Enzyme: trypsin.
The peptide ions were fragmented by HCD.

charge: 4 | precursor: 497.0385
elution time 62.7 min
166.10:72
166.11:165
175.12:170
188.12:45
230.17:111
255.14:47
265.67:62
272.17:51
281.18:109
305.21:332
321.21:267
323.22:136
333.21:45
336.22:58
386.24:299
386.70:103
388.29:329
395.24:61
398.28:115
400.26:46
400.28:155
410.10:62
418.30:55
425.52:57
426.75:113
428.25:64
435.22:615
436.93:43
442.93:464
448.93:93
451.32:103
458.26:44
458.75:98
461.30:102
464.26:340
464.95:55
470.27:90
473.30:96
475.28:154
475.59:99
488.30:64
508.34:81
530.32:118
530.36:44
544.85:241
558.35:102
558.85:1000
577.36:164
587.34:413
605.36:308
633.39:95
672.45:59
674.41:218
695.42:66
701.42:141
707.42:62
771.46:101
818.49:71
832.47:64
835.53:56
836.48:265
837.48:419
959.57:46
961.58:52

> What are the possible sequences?
(tmtpro)-PAGGPK(tmtpro)PPS(ph)GK(tmtpro) - almost certain

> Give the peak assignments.
intact tag = 305.21; y5-H3PO4++ = 386.24; y4++ = 386.70; y5++ = 435.22; y1 = 451.32; b2 = 473.30; y2 = 508.34; b3 = 530.32; b6++ = 558.85; y3-H3PO4 = 577.36; b4 = 587.34; y4-H3PO4 = 674.41; y5-H3PO4 = 771.46

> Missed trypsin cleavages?
No, none.

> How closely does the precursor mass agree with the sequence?
Against the calculated m/z of 497.0405, the error is -4.0 ppm.

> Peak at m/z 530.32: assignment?
You are looking at b3 at m/z 530.32, which corresponds to the first 3 residues (PAG), charge 1+.